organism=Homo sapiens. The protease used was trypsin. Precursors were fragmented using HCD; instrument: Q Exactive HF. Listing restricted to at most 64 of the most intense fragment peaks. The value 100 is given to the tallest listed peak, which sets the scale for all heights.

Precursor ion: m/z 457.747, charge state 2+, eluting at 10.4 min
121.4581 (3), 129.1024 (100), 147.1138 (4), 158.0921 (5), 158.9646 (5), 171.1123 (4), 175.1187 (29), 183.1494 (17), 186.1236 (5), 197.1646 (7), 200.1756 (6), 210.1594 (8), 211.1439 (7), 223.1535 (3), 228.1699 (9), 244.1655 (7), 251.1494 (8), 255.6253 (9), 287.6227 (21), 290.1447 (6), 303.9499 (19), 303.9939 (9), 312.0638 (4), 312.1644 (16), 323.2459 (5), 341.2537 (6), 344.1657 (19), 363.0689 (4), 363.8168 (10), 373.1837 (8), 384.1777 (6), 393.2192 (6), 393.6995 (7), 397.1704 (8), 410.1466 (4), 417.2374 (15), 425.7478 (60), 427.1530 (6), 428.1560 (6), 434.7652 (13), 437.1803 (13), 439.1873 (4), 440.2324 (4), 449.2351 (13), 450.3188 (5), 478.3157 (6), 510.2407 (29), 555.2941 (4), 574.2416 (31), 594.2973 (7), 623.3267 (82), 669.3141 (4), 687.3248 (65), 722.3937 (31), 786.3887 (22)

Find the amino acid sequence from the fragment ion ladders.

The precursor's neutral mass is 913.479 Da, given m/z 457.747 and charge 2+.

The y series is read from the C-terminus and starts from water plus a proton (19.018):
y1 175.1187: +156.1009 = R
y2 290.1447: +115.0260 = D
y3 437.1803: +147.0356 = M(+15.99)
y4 574.2416: +137.0613 = H
y5 687.3248: +113.0832 = L/I
y6 786.3887: +99.0639 = V
Delta (MH+ - last y): 128.10 = K

For the b series, read from the N-terminus and start from a proton (1.007):
b2 228.1699: +227.1626 = a gap (could be K + V, in either order)
b3 341.2537: +113.0838 = L/I
b4 478.3157: +137.0620 = H
Going from the last b ion to the whole peptide (MH+ minus water): 418.16 = unidentified residues

Spectrum assigned to KVLHM[Oxidation]DR (calc. 913.480 Da). The steps do not tell L from I, so the letters chosen there are not shown by the ladders.

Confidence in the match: very high, 99%
Labelled peaks: 158.09 y1-17 | 175.12 y1 | 200.18 a2 | 210.16 b2-18 | 211.14 b2-17 | 228.17 b2 | 255.63 y4-64^2+ | 287.62 y4^2+ | 290.14 y2 | 312.16 y5-64^2+ | 323.25 b3-18 | 341.25 b3 | 344.17 y5^2+ | 373.18 y3-64 | 393.70 y6^2+ | 425.75 p-64^2+ | 437.18 y3 | 449.24 p-17^2+ | 450.32 a4 | 478.32 b4 | 510.24 y4-64 | 574.24 y4 | 623.33 y5-64 | 669.31 y5-18 | 687.32 y5 | 722.39 y6-64 | 786.39 y6